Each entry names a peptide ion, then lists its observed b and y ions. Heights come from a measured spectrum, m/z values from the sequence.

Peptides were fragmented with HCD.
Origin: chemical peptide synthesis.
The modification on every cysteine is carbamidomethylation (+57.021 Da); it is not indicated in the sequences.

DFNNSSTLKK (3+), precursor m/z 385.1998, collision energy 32
147.1128;999 y1
275.2078;609 y2
663.4036;609 y6
576.3715;430 y5
489.3395;410 y4
388.2918;280 y3
263.1026;180 b2
777.4465;170 y7
332.2054;150 y6(2+)
389.2269;150 y7(2+)
446.2484;150 y8(2+)
245.1734;120 y4(2+)
288.6894;70 y5(2+)
891.4894;60 y8

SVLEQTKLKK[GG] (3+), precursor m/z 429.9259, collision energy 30
551.3350;999 y8(2+)
187.1077;280 b2
494.7929;280 y7(2+)
731.4774;230 y5
261.1557;200 y1
859.5359;160 y6
502.3347;150 y3
389.2507;130 y2
430.2716;120 y6(2+)
630.4297;120 y4
988.5786;60 y7
600.8691;40 y9(2+)
514.3110;30 b9(2+)
300.1918;20 b3
366.2423;10 y5(2+)

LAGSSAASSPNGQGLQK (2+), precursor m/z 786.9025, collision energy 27
841.4526;999 y8
1015.5167;999 y10
1086.5538;739 y11
928.4847;619 y9
1157.5909;330 y12
1244.6229;300 y13
445.2769;180 y4
185.1284;170 b2
487.2511;140 b6
1388.6764;140 y15
630.3569;120 y6
329.1819;110 b4
558.2882;100 b7
242.1499;90 b3
275.1714;90 y2
147.1128;80 y1
694.8419;80 y15(2+)
645.3203;70 b8
416.2140;60 b5
744.3999;60 y7
730.3604;40 y16(2+)
732.3522;40 b9
1128.5280;40 b13
1331.6550;40 y14

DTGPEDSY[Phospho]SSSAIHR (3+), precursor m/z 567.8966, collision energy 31
743.3040;999 y13(2+)
714.7932;939 y12(2+)
601.7455;569 y10(2+)
175.1190;480 y1
312.1779;460 y2
544.2321;360 y9(2+)
583.3311;360 y5
496.2990;350 y4
425.2619;340 y3
670.3631;330 y6
217.0819;300 b2
1202.4838;260 y10
757.3951;250 y7
666.2668;150 y11(2+)
1000.4248;110 y8
1087.4568;110 y9
335.6852;80 y6(2+)

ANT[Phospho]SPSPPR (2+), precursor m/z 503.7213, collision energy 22
553.3093;999 y5
369.2245;270 y3
640.3413;230 y6
454.1334;210 b4
186.0873;180 b2
367.1013;140 b3
638.2181;100 b6
821.3553;100 y7
456.2565;70 y4
468.2028;70 y8(2+)
277.1583;60 y5(2+)
272.1717;30 y2
175.1190;20 y1

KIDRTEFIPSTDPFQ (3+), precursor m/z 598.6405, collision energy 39
147.0764;999 y1
1003.5571;460 b8
890.4730;320 b7
294.1448;200 y2
502.2822;170 b8(2+)
391.1976;150 y3
743.4046;130 b6
445.7402;120 b7(2+)
1403.7166;70 b12
550.8086;50 b9(2+)
702.3619;50 b12(2+)
372.2060;30 b6(2+)
513.3143;30 b4
594.3246;20 b10(2+)
791.3570;10 y7

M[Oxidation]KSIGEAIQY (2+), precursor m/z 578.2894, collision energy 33
733.3549;999 b7
182.0812;482 y1
846.4390;364 b8
310.1397;270 y2
662.3178;200 b6
367.1811;188 b7(2+)
276.1376;153 b2
974.4976;94 b9
476.2537;71 b4
363.1697;59 b3
331.6625;35 b6(2+)
423.7231;24 b8(2+)
533.2752;24 b5

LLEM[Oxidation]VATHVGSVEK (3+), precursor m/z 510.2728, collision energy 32
651.8215;999 y12(2+)
927.4894;749 y9
587.3002;649 y11(2+)
519.2773;629 y5
227.1754;589 b2
856.4523;569 y8
708.3636;549 y13(2+)
618.3457;470 y6
1026.5579;460 y10
755.4046;430 y7
513.7825;420 y10(2+)
147.1128;410 y1
464.2484;380 y9(2+)
276.1554;240 y2
378.2060;170 y7(2+)
428.7298;150 y8(2+)
462.2558;120 y4
356.2180;70 b3
375.2238;70 y3
602.3218;60 b5
1173.5933;60 y11
503.2534;50 b4
456.2364;30 b8(2+)

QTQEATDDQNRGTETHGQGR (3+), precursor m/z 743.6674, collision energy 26
836.3751;999 y15(2+)
871.8937;819 y16(2+)
1000.4443;759 y18(2+)
936.4150;629 y17(2+)
785.8513;320 y14(2+)
230.1135;270 b2
728.3378;240 y13(2+)
670.8243;190 y12(2+)
1050.9681;140 y19(2+)
723.3162;80 b13(2+)
487.2147;60 b4
558.2518;60 b5
417.2205;50 y4
328.1672;30 y6(2+)
358.1721;30 b3
277.6433;20 y5(2+)
554.2794;20 y5
606.7950;20 y11(2+)
942.4388;20 y9